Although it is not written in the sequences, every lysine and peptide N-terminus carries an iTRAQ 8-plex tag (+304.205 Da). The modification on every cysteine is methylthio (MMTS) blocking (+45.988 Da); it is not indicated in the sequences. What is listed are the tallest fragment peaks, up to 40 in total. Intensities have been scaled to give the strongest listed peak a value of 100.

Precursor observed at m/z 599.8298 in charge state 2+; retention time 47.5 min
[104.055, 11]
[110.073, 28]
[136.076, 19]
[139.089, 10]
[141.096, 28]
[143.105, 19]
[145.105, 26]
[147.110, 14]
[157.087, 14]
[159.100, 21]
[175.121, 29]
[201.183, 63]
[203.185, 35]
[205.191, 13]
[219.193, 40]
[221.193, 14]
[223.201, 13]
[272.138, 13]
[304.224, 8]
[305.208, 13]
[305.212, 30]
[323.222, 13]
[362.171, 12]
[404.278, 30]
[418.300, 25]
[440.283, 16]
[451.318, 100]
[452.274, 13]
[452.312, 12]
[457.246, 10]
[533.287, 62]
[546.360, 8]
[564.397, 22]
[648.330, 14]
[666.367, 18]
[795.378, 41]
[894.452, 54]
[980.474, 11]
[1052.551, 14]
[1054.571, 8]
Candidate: VFDMLNR [80%]
Observed mass: 1197.645 Da
Assignments:
175.12  y1
533.29  y4
795.38  y6
404.28  b1
666.37  b3
272.14  y2-NH3
104.06  immonium M
305.21  cleaved tag

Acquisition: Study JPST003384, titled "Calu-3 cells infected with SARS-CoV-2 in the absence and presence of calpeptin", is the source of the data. The sample under study is from Homo sapiens. Sample details: strain: Calu-3; material: cells. Protease for the digest: trypsin. For these measurements the instrument was TripleTOF 5600.